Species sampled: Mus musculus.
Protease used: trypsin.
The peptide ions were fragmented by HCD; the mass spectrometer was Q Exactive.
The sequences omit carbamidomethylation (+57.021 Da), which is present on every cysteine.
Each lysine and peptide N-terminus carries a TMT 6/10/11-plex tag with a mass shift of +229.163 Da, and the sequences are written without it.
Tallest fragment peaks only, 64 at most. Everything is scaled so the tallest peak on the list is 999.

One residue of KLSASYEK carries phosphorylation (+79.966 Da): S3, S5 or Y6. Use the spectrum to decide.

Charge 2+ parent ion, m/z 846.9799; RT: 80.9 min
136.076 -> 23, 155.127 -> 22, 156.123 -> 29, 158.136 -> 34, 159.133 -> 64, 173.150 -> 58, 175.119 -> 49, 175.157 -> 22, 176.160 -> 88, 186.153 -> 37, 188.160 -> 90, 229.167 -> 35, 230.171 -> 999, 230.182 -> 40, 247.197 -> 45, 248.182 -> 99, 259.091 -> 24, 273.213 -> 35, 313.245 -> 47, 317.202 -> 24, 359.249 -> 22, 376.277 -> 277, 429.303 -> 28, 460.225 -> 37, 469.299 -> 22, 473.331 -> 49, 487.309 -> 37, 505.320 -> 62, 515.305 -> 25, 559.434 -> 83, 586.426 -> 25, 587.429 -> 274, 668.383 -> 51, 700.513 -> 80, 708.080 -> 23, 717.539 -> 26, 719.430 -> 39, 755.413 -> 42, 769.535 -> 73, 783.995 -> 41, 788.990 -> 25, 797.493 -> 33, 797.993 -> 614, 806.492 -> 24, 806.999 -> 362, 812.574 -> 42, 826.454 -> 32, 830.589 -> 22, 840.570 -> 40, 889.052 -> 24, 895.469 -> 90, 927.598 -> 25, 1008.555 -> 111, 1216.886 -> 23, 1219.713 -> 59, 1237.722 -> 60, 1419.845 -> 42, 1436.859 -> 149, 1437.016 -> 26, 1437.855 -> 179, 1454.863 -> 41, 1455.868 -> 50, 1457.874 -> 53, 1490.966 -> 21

S3 carries the modification: KLS[Phospho]ASYEK. Agreement with y4 at 755.413 and y5 at 826.454 is found for S3 but not for S5. y3 at 668.383, y4 at 755.413 and y5 at 826.454: consistent with S3, not with Y6.

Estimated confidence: 99%
Interpreted peaks: immonium Y 136.076, cleaved tag 230.171, y1-NH3 359.249, y1 376.277, y2-H2O 487.309, y2 505.320, a1 559.434, b1 587.429, y3 668.383, b2 700.513, y4 755.413, b3-H3PO4 769.535, p-H3PO4^2 797.993, y5 826.454, b4-H3PO4 840.570, y6-H3PO4 895.469, b5-H3PO4 927.598, b5-NH3 1008.555, b7-H3PO4 1219.713